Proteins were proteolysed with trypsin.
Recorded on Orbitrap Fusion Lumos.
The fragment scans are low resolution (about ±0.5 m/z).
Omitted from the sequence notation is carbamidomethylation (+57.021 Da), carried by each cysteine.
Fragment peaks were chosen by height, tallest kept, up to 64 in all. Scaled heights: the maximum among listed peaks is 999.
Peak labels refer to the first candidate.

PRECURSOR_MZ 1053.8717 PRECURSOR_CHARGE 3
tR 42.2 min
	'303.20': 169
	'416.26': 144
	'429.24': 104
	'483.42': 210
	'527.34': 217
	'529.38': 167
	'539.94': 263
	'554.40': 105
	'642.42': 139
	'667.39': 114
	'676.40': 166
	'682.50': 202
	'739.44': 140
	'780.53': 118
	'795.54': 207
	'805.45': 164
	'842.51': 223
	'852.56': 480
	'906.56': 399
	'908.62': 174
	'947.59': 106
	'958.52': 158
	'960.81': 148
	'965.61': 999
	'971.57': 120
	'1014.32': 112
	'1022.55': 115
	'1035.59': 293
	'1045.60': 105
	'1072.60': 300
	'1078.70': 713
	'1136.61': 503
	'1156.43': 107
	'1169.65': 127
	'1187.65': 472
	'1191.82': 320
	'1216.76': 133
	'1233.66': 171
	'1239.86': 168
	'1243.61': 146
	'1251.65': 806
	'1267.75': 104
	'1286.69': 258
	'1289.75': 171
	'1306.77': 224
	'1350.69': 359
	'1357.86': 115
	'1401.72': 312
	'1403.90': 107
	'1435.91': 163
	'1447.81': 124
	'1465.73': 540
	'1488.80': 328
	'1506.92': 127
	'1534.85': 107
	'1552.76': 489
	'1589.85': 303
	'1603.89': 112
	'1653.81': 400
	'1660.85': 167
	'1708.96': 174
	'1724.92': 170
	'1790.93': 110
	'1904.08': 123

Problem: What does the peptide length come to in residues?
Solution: 28 residues long.

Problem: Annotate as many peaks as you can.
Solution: 303.20 (y(2) +QR), 416.26 (y(3) +I), 529.38 (y(4) +L), 676.40 (y(5) +M[+15.9949]), 805.45 (y(6) +E), 906.56 (y(7) +T), 1035.59 (y(8) +E), 1136.61 (y(9) +T), 1251.65 (y(10) +D), 1350.69 (y(11) +V), 1465.73 (y(12) +D), 1552.76 (y(13) +S), 1653.81 (y(14) +T), 1724.92 (y(15) +A), 527.34 (b(5)), 739.44 (b(7) +PD), 852.56 (b(8) +L), 965.61 (b(9) +L), 483.42 (b(9)++), 1078.70 (b(10) +I), 539.94 (b(10)++), 1191.82 (b(11) +L), 1306.77 (b(12) +D), 1435.91 (b(13) +E), 1506.92 (b(14) +A), 1447.81 (y(12)-H2O), 1534.85 (y(13)-H2O), 947.59 (b(9)-H2O), 1289.75 (b(12)-NH3), 795.54 (b(15)-H2O++), 1233.66 (y(10)-H2O or b(23)-H2O++)

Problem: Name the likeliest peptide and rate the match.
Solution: {"AVLKDPDLLILDEATSDVDTETEM[+15.9949]LIQR": "very high, 99%"}

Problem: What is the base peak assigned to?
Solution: The peak at m/z 965.61 is b(9): the first 9 residues (AVLKDPDLL), charge 1+.

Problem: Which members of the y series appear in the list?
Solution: y2, y3, y4, y5, y6, y7, y8, y9, y10, y11, y12, y13, y14 and y15.

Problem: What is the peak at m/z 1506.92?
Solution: The annotation at m/z 1506.92 is b(14), which stands for the first 14 residues (AVLKDPDLLILDEA), charge 1+.